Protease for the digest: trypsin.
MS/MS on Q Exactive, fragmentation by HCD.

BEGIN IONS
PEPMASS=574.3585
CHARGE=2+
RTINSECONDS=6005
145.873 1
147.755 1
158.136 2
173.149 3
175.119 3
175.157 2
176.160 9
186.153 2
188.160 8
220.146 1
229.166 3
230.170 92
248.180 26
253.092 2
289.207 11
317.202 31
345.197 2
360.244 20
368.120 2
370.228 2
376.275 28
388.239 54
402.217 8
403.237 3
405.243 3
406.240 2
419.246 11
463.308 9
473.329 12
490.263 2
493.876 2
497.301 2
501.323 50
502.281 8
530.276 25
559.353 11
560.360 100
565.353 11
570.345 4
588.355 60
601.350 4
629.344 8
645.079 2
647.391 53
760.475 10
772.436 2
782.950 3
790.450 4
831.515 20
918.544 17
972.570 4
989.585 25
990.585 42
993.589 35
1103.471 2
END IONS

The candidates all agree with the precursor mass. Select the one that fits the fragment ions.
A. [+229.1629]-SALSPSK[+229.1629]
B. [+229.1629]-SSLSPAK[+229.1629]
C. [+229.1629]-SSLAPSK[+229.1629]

Best fit: A
Matches (b and y ions) = 11 for A, 4 for B and 7 for C.

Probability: 99%
Interpreted peaks: y1 +K[+229.1629] at 376.275; y2 +S at 463.308; y3 +P at 560.360; y4 +S at 647.391; y5 +L at 760.475; y6 +A at 831.515; b1 +[+229.1629]-S at 317.202; b2 +A at 388.239; b3 +L at 501.323; b4 +S at 588.355; b6 +PS at 772.436; b2-H2O at 370.228; b4-H2O at 570.345; a1 at 289.207; a2 at 360.244; a3 at 473.329; p-H2O++ at 565.353; cleaved tag at 230.170